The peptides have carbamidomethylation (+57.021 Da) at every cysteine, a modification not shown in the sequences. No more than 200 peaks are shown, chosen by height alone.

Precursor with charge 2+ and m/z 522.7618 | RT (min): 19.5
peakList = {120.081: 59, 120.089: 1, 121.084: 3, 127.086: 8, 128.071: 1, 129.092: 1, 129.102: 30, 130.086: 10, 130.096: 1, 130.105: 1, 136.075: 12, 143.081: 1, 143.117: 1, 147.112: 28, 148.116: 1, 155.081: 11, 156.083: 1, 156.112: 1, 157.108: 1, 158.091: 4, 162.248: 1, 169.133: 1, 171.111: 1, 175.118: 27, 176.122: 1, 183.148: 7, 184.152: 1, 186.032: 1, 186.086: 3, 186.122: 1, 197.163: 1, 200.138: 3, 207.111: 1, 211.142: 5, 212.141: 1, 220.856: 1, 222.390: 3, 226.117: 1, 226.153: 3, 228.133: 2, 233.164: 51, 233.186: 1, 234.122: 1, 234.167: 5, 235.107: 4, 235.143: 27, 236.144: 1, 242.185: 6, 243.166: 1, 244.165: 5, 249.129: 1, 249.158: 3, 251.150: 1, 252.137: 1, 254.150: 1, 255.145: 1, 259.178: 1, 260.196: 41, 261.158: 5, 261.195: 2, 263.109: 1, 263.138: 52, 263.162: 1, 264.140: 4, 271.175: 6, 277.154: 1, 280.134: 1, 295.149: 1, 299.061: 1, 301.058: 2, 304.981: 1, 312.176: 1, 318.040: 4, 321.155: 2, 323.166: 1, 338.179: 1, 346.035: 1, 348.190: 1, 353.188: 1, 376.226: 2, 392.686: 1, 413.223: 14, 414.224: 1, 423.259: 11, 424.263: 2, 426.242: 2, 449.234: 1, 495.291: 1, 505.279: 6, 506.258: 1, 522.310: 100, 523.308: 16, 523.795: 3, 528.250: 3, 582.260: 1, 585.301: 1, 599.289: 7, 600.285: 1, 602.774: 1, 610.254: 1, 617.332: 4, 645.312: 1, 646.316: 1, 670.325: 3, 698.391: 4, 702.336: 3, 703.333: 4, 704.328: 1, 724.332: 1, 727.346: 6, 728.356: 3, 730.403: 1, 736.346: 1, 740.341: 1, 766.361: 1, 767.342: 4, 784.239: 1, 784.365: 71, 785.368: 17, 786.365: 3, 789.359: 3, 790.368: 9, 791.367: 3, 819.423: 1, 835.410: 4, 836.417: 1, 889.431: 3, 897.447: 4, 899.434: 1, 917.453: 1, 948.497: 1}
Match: FIGGAADTHR
Confidence: secure
Other possibilities: none found
Modified residues: none
Chemical formula: C45H69N15O14
Matched intensity: 37%
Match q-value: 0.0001
Matched peaks: y(1) (175.118), y(2) (312.176), y(3) (413.223), y(4) (528.250), y(5) (599.289), y(6) (670.325), y(7) (727.346), y(8) (784.365), y(8)++ (392.686), y(9) (897.447), b(2) (261.158), y(1)-H2O (157.108), y(1)-NH3 (158.091), y(2)-NH3 (295.149), y(5)-NH3 (582.260), y(8)-H2O (766.361), y(8)-NH3 (767.342), a(2) (233.164), int. AA (143.081), int. IG-CO (143.117), int. IG (171.111), int. GGA (186.086), int. IGG (228.133), F immonium (120.081), F immonium iso1 (121.084), y(1) iso1 (176.122), a(2) iso1 (234.167), y(3) iso1 (414.224), y(7) iso1 (728.356), y(8) iso1 (785.368), y(8) iso2 (786.365)

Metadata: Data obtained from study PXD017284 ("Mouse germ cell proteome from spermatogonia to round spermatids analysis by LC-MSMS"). The sample was obtained from Mus musculus. Protease used: trypsin. Fragmentation by HCD; spectra measured on Q Exactive HF.